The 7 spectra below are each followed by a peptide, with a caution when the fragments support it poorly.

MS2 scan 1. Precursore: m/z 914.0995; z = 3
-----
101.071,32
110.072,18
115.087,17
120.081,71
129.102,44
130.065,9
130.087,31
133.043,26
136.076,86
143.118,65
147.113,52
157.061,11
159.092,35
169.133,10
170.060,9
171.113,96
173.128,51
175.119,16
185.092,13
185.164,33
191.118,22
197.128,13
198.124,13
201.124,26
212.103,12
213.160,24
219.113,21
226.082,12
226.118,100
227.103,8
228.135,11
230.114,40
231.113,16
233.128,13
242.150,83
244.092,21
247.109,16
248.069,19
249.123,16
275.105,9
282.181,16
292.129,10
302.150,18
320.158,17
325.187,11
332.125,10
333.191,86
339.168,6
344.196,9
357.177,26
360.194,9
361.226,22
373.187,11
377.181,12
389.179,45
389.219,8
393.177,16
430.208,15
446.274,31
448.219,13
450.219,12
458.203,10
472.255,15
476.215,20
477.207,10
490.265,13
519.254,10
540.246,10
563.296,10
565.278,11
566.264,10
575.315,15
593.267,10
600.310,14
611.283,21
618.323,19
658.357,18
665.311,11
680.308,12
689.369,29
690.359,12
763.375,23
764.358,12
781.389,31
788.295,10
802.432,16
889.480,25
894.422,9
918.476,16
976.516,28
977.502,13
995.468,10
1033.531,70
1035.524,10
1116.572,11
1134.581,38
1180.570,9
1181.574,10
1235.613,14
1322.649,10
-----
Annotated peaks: 147.113 [y1 +K], 333.191 [y2 +W], 446.274 [y3 +L], 575.315 [y4 +E], 689.369 [y5 +N], 889.480 [y7 +SL], 976.516 [y8 +S], 1033.531 [y9 +G], 1134.581 [y10 +T], 1235.613 [y11 +T], 1322.649 [y12 +S], 171.113 [b2 +AV], 242.150 [b3 +A], 389.219 [b4 +F], 490.265 [b5 +T], 618.323 [b6 +Q], 781.389 [b7 +Y], 129.102 [y1-H2O], 130.087 [y1-NH3], 1116.572 [y10-H2O], 472.255 [b5-H2O], 600.310 [b6-H2O], 763.375 [b7-H2O], 764.358 [b7-NH3], 143.118 [a2], 361.226 [a4], 173.128 [SL-CO internal], 191.118 [AF-CO internal], 198.124 [PQ-CO internal], 201.124 [SL internal], 212.103 [TQ-H2O internal], 219.113 [AF internal], 226.082 [NE-H2O internal], 226.118 [PQ internal], 228.135 [LN internal], 230.114 [TQ internal], 231.113 [FT-H2O internal], 244.092 [NE internal], 248.069 [SC(+57.02) internal], 249.123 [FT internal], 292.129 [QY internal], 302.150 [AFT-H2O internal], 320.158 [AFT internal], 339.168 [LNE-H2O internal], 357.177 [LNE internal], 377.181 [FTQ internal], 389.179 [QYP internal], 393.177 [TQY internal], 448.219 [AFTQ internal], 476.215 [PQYS internal], 540.246 [FTQY internal], 101.071 [imm. Q], 120.081 [imm. F], 133.043 [imm. C(cam)], 136.076 [imm. Y], 159.092 [imm. W]
Shortlist:
- AVAFTQYPQYSC(+57.02)STTGSSLNELWK at M+2 (98%)
Theoretical neutral mass: 2737.2694 Da; Matched intensity: 75%

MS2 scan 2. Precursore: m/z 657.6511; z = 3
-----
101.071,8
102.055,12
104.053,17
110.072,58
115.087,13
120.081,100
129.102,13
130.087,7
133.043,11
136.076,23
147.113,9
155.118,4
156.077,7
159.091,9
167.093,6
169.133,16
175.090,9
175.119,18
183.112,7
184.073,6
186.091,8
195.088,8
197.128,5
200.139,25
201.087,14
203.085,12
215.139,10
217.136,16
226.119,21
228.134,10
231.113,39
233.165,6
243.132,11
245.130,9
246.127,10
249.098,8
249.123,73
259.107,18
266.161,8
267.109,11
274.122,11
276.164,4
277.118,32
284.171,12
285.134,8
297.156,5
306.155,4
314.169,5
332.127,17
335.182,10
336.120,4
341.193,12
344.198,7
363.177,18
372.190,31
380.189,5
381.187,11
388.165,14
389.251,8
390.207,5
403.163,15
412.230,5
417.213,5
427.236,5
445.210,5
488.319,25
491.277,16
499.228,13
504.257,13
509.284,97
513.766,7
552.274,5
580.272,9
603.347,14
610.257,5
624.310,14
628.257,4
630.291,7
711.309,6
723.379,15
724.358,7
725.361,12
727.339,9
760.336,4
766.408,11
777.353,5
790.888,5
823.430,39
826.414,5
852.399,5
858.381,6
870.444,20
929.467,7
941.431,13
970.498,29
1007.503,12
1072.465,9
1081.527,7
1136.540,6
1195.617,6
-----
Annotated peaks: 147.113 [y1 +K], 284.171 [y2 +H], 341.193 [y3 +G], 412.230 [y4 +A], 509.284 [y5 +P], 624.310 [y6 +D], 723.379 [y7 +V], 870.444 [y8 +F], 1007.503 [y9 +H], 504.257 [y9(2+)], 1136.540 [y10 +E], 725.361 [y13(2+) +AEI], 790.888 [y14(2+) +M], 277.118 [b2 +EF], 390.207 [b3 +L], 129.102 [y1-H2O], 130.087 [y1-NH3], 266.161 [y2-H2O], 259.107 [b2-H2O], 372.190 [b3-H2O], 102.055 [a1], 249.123 [a2], 167.093 [GH-CO internal], 175.090 [MA-CO internal], 195.088 [GH internal], 201.087 [AE internal], 203.085 [MA internal], 215.139 [EI-CO internal], 217.136 [LM-CO internal], 226.119 [PAG internal], 243.132 [EI internal], 245.130 [LM internal], 249.098 [EH-H2O internal], 267.109 [EH internal], 285.134 [HF internal], 314.169 [AEI internal], 332.127 [MAE internal], 363.177 [PAGH internal], 445.210 [LMAE internal], 499.228 [HFVD internal], 104.053 [imm. M], 110.072 [imm. H], 120.081 [imm. F]
Shortlist:
- EFLMAEIEHFVDPAGHK at M+1 (99%)
Theoretical neutral mass: 1968.9404 Da; Matched intensity: 58%

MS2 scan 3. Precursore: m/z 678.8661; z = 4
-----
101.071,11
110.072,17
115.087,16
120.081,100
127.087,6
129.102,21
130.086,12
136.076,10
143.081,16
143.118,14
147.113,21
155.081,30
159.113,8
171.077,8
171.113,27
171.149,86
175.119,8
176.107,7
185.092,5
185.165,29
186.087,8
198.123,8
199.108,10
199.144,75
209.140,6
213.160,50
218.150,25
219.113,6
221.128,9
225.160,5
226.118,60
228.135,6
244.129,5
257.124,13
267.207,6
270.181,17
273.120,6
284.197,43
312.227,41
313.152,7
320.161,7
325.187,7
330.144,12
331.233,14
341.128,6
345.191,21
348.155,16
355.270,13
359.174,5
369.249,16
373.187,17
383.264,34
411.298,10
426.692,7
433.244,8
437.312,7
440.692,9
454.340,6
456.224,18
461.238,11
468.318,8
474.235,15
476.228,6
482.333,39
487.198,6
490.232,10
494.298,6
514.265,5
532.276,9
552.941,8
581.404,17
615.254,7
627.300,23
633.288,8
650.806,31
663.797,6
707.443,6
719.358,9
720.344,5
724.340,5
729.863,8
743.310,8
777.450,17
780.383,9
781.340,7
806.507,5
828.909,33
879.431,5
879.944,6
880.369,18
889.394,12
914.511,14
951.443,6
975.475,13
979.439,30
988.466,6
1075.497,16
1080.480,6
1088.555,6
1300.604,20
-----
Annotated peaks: 147.113 [y1 +K], 218.150 [y2 +A], 331.233 [y3 +L], 494.298 [y4 +Y], 777.450 [y7 +VPS], 914.511 [y8 +H], 729.863 [y12(2+)], 780.383 [y13(2+) +T], 828.909 [y14(2+) +P], 552.941 [y14(3+)], 879.431 [y15(2+) +T], 199.144 [b2 +VV], 312.227 [b3 +L], 411.298 [b4 +V], 482.333 [b5 +A], 581.404 [b6 +V], 806.507 [b9 +PGA], 129.102 [y1-H2O], 130.086 [y1-NH3], 171.149 [a2], 454.340 [a5], 226.118 [PGA internal], 270.181 [VAV internal], 284.197 [LVA internal], 320.161 [AFT internal], 325.187 [AVPG internal], 330.144 [PSY-H2O internal], 348.155 [PSY internal], 373.187 [PGAF internal], 383.264 [VLVA internal], 461.238 [PSYL internal], 474.235 [PGAFT internal], 487.198 [PTC(+57.02)Q internal], 532.276 [PSYLA internal], 615.254 [PTC(+57.02)QQ internal], 743.310 [PTC(+57.02)QQQ internal], 101.071 [imm. Q], 110.072 [imm. H], 120.081 [imm. F], 136.076 [imm. Y]
Shortlist:
- VVLVAVPGAFTPTC(+57.02)QQQHVPSYLAK at M+2 (99%)
Theoretical neutral mass: 2709.4312 Da; Matched intensity: 56%

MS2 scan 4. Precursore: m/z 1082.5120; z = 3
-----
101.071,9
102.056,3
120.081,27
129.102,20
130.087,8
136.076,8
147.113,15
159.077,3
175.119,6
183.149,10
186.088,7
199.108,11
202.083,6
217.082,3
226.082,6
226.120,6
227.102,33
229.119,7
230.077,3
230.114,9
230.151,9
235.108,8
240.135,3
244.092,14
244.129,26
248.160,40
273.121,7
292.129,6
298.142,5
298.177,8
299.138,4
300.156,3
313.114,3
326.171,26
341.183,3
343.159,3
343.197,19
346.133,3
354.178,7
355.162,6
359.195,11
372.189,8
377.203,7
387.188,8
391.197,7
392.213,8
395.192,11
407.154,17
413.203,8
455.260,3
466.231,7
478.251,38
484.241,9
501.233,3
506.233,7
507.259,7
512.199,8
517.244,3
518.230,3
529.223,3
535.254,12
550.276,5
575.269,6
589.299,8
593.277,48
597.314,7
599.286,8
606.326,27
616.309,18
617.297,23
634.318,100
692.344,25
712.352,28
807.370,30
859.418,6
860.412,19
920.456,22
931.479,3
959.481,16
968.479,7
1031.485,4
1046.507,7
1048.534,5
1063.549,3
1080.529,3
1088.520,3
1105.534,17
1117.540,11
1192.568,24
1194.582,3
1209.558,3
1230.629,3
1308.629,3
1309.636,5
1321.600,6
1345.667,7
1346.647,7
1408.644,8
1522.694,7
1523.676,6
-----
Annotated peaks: 147.113 [y1 +K], 248.160 [y2 +T], 377.203 [y3 +E], 478.251 [y4 +T], 593.277 [y5 +D], 692.344 [y6 +V], 807.370 [y7 +D], 920.456 [y8 +L], 1105.534 [y10 +GQ], 1192.568 [y11 +S], 1321.600 [y12 +E], 1408.644 [y13 +S], 1522.694 [y14 +N], 244.129 [b2 +KD], 372.189 [b3 +Q], 535.254 [b4 +Y], 634.318 [b5 +V], 860.412 [b7 +PE], 959.481 [b8 +V], 1046.507 [b9 +S], 1117.540 [b10 +A], 1230.629 [b11 +L], 1345.667 [b12 +D], 129.102 [y1-H2O], 130.087 [y1-NH3], 230.151 [y2-H2O], 359.195 [y3-H2O], 575.269 [y5-H2O], 1031.485 [y9-NH3], 1088.520 [y10-NH3], 226.120 [b2-H2O], 227.102 [b2-NH3], 354.178 [b3-H2O], 355.162 [b3-NH3], 517.244 [b4-H2O], 518.230 [b4-NH3], 616.309 [b5-H2O], 617.297 [b5-NH3], 550.276 [b10-H2O(2+)], 507.259 [a4], 606.326 [a5], 159.077 [SA internal], 186.088 [GQ internal], 202.083 [NS internal], 217.082 [SE internal], 229.119 [EV internal], 230.114 [TQ internal], 244.092 [DQ internal], 273.121 [SGQ internal], 292.129 [QY internal], 300.156 [ALD internal], 326.171 [VPE internal], 387.188 [EVSA internal], 391.197 [QYV internal], 407.154 [DQY internal], 413.203 [PEVS internal], 484.241 [PEVSA internal], 101.071 [imm. Q], 102.056 [imm. E], 120.081 [imm. F], 136.076 [imm. Y]
Shortlist:
- KDQYVPEVSALDFTQNSESGQLDVDTETK at M+2 (80%)
- KDQYVPEVSALDFTQN(+0.98)SESGQLDVDTETK at M+1 (15%)

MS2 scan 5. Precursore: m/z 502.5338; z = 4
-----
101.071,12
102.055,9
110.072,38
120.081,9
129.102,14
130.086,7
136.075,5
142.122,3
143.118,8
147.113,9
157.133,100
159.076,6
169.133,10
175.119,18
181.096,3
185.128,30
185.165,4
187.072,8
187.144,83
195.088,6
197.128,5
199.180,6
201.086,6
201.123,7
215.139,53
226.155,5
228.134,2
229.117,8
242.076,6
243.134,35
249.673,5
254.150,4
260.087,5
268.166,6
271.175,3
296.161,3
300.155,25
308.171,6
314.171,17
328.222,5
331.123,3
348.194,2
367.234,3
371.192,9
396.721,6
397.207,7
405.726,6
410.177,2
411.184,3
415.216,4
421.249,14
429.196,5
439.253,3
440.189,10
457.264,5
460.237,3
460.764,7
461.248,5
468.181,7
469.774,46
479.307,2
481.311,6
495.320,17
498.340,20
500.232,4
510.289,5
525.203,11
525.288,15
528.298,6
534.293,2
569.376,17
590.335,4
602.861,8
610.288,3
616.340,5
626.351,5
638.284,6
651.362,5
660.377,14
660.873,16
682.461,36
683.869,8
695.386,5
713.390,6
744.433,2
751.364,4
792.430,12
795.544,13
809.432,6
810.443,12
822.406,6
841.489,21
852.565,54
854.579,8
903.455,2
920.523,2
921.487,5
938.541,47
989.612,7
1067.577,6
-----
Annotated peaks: 147.113 [y1 +K], 460.237 [y4 +PTD], 616.340 [y5 +R], 744.433 [y6 +K], 841.489 [y7 +P], 421.249 [y7(2+)], 938.541 [y8 +P], 469.774 [y8(2+)], 1067.577 [y9 +E], 534.293 [y9(2+)], 626.351 [y11(2+) +AI], 683.869 [y12(2+) +D], 215.139 [b2 +TL], 328.222 [b3 +L], 457.264 [b4 +E], 528.298 [b5 +A], 129.102 [y1-H2O], 130.086 [y1-NH3], 920.523 [y8-H2O], 460.764 [y8-H2O(2+)], 525.288 [y9-H2O(2+)], 197.128 [b2-H2O], 439.253 [b4-H2O], 510.289 [b5-H2O], 809.432 [b8-H2O], 187.144 [a2], 296.161 [LEA-H2O internal], 300.155 [AID internal], 314.171 [LEA internal], 371.192 [AIDA internal], 429.196 [EAID internal], 479.307 [PPKR internal], 695.386 [PKRPTD internal], 102.055 [imm. E]
Shortlist:
- TLLEAIDAIEPPKRPTDK (99%)
Theoretical neutral mass: 2006.1048 Da; Mass error: +0.6 ppm; Matched intensity: 39%

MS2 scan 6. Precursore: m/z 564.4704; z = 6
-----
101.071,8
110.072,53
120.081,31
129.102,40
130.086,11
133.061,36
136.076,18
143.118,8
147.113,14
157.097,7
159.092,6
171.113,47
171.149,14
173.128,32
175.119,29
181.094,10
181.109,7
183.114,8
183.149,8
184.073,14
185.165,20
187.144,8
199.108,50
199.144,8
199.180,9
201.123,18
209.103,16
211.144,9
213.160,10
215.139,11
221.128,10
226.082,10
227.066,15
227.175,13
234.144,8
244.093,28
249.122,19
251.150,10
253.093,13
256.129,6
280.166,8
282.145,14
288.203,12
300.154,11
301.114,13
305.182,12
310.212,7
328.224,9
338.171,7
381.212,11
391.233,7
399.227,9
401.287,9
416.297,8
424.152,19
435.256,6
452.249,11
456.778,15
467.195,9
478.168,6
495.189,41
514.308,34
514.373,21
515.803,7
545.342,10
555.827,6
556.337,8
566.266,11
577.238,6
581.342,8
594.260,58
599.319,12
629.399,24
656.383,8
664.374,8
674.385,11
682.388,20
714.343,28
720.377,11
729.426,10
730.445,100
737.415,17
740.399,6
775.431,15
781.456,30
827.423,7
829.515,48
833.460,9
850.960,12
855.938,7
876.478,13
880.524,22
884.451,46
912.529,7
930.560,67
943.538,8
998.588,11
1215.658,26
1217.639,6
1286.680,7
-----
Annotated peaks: 147.113 [y1 +K], 416.297 [y3 +LR], 545.342 [y4 +E], 674.385 [y5 +E], 775.431 [y6 +T], 876.478 [y7 +T], 1215.658 [y10 +PEI], 1286.680 [y11 +A], 253.093 [b2 +HD], 184.073 [b3(2+) +N], 424.152 [b4 +G], 495.189 [b5 +A], 594.260 [b6 +V], 129.102 [y1-H2O], 130.086 [y1-NH3], 656.383 [y5-H2O], 599.319 [y10-H2O(2+)], 478.168 [b5-NH3], 577.238 [b6-NH3], 566.266 [a6], 310.212 [VPL internal], 581.342 [PLRVD internal], 682.388 [PLRVDT internal], 101.071 [imm. Q], 110.072 [imm. H]
Shortlist:
- HDNGAVVPLRVDTVVVSAQHAPEITTEELRK at M+1 (45%)
- HDNGAVVPLRVDTVVVSAQ(+0.98)HAPEITTEELRK (45%)

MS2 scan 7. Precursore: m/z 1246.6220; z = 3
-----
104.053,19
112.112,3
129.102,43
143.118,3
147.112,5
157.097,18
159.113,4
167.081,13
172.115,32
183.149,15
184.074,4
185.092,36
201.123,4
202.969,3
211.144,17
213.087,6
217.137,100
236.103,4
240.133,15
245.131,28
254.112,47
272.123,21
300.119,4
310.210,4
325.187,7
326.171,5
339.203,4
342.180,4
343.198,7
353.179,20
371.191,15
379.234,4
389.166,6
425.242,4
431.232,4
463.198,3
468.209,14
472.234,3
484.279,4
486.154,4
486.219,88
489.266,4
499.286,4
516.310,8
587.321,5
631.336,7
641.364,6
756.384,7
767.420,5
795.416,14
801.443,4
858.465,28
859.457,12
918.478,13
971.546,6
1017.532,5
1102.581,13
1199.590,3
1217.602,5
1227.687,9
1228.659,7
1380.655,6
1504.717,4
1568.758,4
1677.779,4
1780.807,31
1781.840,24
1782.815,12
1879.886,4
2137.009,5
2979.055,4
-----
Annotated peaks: 147.112 [y1 +K], 516.310 [y4 +QQI], 631.336 [y5 +D], 801.443 [y7 +GL], 858.465 [y8 +G], 971.546 [y9 +I], 1102.581 [y10 +M], 1217.602 [y11 +D], 1380.655 [y12 +Y], 1568.758 [y14 +ST], 1780.807 [y16 +PD], 1879.886 [y17 +V], 2137.009 [y19 +EK], 245.131 [b2 +ML], 342.180 [b3 +P], 129.102 [y1-H2O], 499.286 [y4-NH3], 1199.590 [y11-H2O], 217.137 [a2], 254.112 [PSS-H2O internal], 272.123 [PSS internal], 300.119 [PDS internal], 310.210 [PLV internal], 326.171 [DPL internal], 371.191 [PSSV internal], 389.166 [SSVD internal], 431.232 [VSLM internal], 463.198 [SLMM internal], 486.219 [PSSVD internal], 641.364 [PLVSLM internal], 104.053 [imm. M]
Shortlist:
- MLPSSVDPLVSLMMVEKVPDSTYDMIGGLDQQIK at M+1 (90%)
Theoretical neutral mass: 3735.8483 Da; Matched intensity: 58%

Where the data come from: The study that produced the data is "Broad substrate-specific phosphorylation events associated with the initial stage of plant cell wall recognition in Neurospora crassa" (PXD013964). organism=Neurospora crassa. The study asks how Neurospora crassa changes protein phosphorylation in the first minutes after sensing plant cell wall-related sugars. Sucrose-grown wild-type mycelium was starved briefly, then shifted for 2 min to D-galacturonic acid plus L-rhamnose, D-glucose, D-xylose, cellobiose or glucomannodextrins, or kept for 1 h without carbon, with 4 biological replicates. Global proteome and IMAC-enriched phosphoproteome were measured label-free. Sample conditions: strain: FGSC 2489; genotype: wild type; medium: Vogel's salts, pre-grown on 2% sucrose; treatment: glucomannodextrins; dose: 2 mM; time: 2 minute. Digestion was done with trypsin. Acquisition instrument: Q Exactive.